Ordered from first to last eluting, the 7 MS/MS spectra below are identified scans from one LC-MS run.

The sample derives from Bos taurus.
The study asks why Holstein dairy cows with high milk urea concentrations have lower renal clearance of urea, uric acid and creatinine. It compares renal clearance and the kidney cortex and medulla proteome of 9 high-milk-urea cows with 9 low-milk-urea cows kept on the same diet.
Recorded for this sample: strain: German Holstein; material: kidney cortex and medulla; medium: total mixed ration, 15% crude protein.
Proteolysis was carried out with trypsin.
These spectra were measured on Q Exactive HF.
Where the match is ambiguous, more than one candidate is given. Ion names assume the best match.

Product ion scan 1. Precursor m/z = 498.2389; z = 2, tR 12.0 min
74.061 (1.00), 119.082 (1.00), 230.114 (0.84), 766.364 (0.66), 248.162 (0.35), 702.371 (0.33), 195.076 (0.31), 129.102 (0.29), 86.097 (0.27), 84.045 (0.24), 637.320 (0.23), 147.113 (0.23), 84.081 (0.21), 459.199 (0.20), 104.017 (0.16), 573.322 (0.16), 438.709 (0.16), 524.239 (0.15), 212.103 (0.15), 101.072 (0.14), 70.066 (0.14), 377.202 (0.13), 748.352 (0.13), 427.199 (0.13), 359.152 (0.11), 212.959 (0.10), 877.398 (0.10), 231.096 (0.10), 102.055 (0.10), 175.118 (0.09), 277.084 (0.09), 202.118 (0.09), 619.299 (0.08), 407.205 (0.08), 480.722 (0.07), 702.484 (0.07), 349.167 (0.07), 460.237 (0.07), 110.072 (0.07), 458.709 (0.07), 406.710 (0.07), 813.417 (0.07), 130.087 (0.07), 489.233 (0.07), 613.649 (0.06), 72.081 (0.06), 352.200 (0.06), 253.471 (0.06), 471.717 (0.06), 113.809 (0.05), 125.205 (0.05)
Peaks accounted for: y1 (147.113) | y2 (248.162) | y3 (377.202) | y4 (524.239) | y5 (637.320) | y6 (766.364) | b2 (230.114) | b3 (359.152) | y1-H2O (129.102) | y1-NH3 (130.087) | y4-CH4SO (460.237) | y5-CH4SO (573.322) | y6-CH4SO (702.371) | y6-H2O (748.352) | y7-NH3 (877.398) | y7-H2O++ (438.709) | b2-H2O (212.103) | a1 (74.061) | a2 (202.118) | parent-H2O++ (489.233) | internal-ET (231.096) | internal-M(ox)E (277.084) | imm(E-H2O) (84.045) | imm(K-NH3) (84.081) | imm(L/I) (86.097) | imm(Q) (101.072) | imm(E) (102.055)
Interpretation: TQELM(ox)ETK (confident, 99%)

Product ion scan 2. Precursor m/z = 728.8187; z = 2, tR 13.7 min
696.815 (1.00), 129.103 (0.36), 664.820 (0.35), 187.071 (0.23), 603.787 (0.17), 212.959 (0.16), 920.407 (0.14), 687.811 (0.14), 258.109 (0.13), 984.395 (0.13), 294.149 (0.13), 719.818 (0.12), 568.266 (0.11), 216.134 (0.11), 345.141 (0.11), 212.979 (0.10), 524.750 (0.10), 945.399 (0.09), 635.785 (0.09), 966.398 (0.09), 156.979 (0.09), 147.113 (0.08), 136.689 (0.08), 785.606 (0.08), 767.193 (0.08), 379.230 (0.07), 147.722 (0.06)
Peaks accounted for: y1 (147.113) | y2 (294.149) | y8 (984.395) | y11++ (635.785) | b2 (187.071) | b3 (258.109) | b4 (345.141) | y1-H2O (129.103) | y8-CH4SO (920.407) | y8-H2O (966.398) | y11-CH4SO++ (603.787) | parent-CH4SO++ (696.815) | parent-H2O++ (719.818)
Interpretation: GEASKEDIDM(ox)AM(ox)K (confident, 99%)

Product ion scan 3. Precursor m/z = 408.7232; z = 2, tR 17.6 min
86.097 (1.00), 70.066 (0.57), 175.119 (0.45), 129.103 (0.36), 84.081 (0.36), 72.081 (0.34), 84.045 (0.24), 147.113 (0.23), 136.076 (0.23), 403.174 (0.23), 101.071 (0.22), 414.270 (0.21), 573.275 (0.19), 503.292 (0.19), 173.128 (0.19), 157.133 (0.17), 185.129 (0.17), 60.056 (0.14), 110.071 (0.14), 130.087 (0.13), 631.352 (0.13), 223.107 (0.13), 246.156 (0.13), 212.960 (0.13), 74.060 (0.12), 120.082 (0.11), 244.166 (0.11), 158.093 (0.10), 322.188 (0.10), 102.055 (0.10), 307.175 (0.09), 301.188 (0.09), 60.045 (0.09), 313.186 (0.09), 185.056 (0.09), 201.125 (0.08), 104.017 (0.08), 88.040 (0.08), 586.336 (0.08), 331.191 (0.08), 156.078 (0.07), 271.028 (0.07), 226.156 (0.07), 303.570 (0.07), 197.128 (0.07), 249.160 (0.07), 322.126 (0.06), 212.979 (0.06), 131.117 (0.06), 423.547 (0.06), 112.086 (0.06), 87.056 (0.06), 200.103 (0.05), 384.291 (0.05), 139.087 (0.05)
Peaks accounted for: y1 (147.113) | y2 (244.166) | y3 (301.188) | y4 (414.270) | b3 (403.174) | b5 (573.275) | y1-H2O (129.103) | y1-NH3 (130.087) | y2-H2O (226.156) | imm(P) (70.066) | imm(K-NH3) (84.081) | imm(L/I) (86.097) | imm(D) (88.040) | imm(R-NH3) (112.086)
Interpretation: RMDIGPK (fairly confident, 90%)

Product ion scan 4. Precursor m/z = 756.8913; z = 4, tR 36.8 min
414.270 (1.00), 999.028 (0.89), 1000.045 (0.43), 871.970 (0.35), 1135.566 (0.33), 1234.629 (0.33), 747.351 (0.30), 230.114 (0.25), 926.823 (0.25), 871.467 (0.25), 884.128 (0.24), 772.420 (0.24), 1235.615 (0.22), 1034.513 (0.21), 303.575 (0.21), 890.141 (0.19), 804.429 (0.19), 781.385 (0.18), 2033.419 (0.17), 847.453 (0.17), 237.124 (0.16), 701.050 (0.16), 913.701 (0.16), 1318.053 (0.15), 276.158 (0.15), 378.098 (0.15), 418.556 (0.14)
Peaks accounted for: y2 (276.158) | y9 (1034.513) | y10 (1135.566) | y11 (1234.629) | y14++ (772.420) | y16++ (871.467) | y19++ (999.028) | b3 (230.114) | b16-NH3++ (781.385) | y16++ 13C (871.970)
Interpretation: SAAQQELDGKPASPTPVIVTSQTANKEEK (fairly confident, 90%)

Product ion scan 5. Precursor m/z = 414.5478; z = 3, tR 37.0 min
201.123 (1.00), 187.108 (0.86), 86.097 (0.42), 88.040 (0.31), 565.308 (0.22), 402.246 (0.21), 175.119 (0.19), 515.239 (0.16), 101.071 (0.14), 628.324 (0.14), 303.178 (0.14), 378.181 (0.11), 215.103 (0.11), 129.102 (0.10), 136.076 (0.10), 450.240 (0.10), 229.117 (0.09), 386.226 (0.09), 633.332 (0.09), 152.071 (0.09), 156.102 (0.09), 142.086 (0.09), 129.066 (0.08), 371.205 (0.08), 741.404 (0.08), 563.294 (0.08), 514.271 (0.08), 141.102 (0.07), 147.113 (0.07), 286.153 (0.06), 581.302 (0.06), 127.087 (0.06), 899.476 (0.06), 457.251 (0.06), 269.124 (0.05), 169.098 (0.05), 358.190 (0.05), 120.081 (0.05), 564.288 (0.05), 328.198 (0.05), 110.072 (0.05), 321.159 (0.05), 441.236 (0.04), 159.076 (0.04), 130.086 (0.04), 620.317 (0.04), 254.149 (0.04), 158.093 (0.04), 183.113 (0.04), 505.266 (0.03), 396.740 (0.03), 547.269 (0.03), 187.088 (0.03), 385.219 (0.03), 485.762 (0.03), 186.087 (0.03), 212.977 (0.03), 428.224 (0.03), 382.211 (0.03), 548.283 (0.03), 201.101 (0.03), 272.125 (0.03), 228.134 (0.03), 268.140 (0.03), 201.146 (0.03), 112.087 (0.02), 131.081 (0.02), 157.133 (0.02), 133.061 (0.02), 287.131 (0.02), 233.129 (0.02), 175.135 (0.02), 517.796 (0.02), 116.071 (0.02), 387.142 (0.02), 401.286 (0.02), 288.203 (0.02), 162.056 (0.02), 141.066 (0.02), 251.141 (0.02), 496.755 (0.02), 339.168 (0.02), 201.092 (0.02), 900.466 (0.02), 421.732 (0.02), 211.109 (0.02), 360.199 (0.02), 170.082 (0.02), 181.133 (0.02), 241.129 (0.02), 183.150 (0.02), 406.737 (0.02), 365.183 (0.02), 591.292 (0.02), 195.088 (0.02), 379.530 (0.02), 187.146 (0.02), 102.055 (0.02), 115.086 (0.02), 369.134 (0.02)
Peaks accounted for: y1 (147.113) | y2 (321.159) | y3 (378.181) | y4 (515.239) | y5 (628.324) | y6 (741.404) | y6++ (371.205) | y7++ (421.732) | y8 (899.476) | y8++ (450.240) | y9++ (485.762) | y10++ (514.271) | b2 (215.103) | b3 (272.125) | y1-H2O (129.102) | y1-NH3 (130.086) | y8-H2O++ (441.236) | y10-H2O++ (505.266) | a1 (88.040) | a2 (187.108) | internal-GAG (186.087) | internal-VGA (228.134) | internal-HGC(pam) (369.134) | imm(L/I) (86.097) | imm(H) (110.072)
Interpretation: DVGAGTLLHGC(pam)K (confident, 99%)

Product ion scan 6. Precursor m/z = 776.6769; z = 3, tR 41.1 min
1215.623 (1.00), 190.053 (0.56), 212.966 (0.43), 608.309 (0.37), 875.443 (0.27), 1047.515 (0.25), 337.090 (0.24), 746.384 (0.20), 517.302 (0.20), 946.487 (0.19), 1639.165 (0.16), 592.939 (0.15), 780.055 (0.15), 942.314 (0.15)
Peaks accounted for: y5 (517.302) | y8 (875.443) | y9 (946.487) | y10 (1047.515) | y12 (1215.623) | y12++ (608.309) | b1 (190.053) | b2 (337.090)
Interpretation: (ac)-M(ox)M(ox)C(pam)GGTSATQPATAETQAIADK (fairly confident, 90%)

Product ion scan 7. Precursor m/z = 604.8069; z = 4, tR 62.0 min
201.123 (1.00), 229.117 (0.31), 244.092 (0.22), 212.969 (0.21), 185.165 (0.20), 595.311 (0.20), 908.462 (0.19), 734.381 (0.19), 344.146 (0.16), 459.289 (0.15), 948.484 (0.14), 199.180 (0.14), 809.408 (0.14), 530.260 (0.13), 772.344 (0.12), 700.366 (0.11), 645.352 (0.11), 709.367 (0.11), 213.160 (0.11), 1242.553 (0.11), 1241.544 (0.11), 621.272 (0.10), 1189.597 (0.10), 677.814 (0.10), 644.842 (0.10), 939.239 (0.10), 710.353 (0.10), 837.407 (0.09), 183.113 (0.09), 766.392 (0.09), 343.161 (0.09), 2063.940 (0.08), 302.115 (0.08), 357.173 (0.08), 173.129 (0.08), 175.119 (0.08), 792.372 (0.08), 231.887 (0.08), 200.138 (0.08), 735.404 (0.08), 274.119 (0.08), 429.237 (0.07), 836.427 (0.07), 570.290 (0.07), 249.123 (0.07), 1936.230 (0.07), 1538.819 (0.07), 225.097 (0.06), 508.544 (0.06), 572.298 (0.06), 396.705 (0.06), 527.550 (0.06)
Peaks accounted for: y4 (459.289) | y6 (734.381) | y8 (948.484) | y10++ (595.311) | y11++ (644.842) | y13++ (766.392) | b2 (213.160) | b5 (570.290) | b7 (772.344) | y9-NH3++ (530.260) | y12-NH3++ (700.366) | a2 (185.165) | internal-DQV (343.161) | internal-DLD (344.146) | internal-LEN (357.173)
Interpretation: VLENNSDLDQVLQDVQM(ox)PSKK (fairly confident, 90%)